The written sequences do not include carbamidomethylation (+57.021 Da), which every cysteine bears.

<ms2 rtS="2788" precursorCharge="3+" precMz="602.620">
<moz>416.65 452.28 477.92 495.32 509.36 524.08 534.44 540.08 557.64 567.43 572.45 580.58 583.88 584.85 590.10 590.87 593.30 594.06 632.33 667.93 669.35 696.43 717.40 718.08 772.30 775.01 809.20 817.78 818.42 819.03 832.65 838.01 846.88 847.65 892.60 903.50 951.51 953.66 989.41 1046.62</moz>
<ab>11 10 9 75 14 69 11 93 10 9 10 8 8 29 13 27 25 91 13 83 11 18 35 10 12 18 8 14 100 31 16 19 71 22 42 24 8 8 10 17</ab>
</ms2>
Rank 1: LGSDVACSLAYTDYHK[Label:13C(6)]
Confidence: firm
PTMs: a heavy SILAC label on K16
Molecular formula: C72[13C]6H118N20O27S
Theoretical neutral mass: 1804.8397 Da
Taxon: Mus musculus
Annotated peaks: b9(2+) or y7(2+) at 452.28; y10(2+) at 632.33; y11(2+) at 667.93; y5 at 669.35; y12(2+) at 717.40; y13(2+) at 775.01; y14-H2O(2+) at 809.20; y14(2+) at 818.42; y6 at 832.65; y15(2+) at 846.88; y7 or b9 at 903.50

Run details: Sample organism: Mus musculus. Conditions of this sample: strain: TtT/GF; material: cultured cells; silac mix: vehicle (light) and SB431542 TGFβ receptor I inhibitor (heavy); fraction: fraction 24. Digestion protease: trypsin. MS/MS acquired on LTQ Orbitrap. Expect fragment mass errors of up to 0.5 m/z.